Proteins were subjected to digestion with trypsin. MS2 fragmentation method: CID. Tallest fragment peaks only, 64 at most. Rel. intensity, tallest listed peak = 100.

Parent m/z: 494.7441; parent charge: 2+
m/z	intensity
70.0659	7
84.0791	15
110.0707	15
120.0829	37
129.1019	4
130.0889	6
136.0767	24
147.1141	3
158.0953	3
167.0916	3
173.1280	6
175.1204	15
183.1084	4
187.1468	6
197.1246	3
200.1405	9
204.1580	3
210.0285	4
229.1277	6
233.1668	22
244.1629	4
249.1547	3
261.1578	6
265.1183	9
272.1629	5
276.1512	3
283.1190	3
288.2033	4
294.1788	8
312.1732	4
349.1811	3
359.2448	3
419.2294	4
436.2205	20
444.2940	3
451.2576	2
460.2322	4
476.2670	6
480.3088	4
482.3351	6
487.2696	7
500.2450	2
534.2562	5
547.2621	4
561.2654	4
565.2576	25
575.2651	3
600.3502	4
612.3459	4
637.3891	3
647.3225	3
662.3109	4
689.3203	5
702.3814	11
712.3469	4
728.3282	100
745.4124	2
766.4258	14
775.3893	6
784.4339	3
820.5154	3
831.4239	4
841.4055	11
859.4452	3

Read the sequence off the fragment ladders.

The 2+ precursor ion, m/z 494.7441, has neutral mass 987.474 Da.

y series from the C-terminal end, starting value H2O + H+ (19.018):
y1 175.1204: +156.1026 = R
y3 349.1811: +174.0607 = tentatively S + S
y4 436.2205: +87.0394 = S
y5 565.2576: +129.0371 = E
y6 728.3282: +163.0706 = Y
y7 841.4055: +113.0773 = L/I
Intact peptide (MH+) less the final y ion: 147.08 = F

That gives FLYES[174.0607]R; these steps do not settle the rest. I and L are not distinguished.

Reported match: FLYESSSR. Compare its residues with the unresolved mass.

174.0607 Da is SS, whose residues add up to 174.064.
Peptide mass: 987.466 Da (calculated).

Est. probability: 0.99
Annotated peaks: 120.0829: imm. F, 136.0767: imm. Y, 158.0953: y1-NH3, 175.1204: y1, 233.1668: a2, 261.1578: b2, 349.1811: y3, 436.2205: y4, 565.2576: y5, 728.3282: y6, 841.4055: y7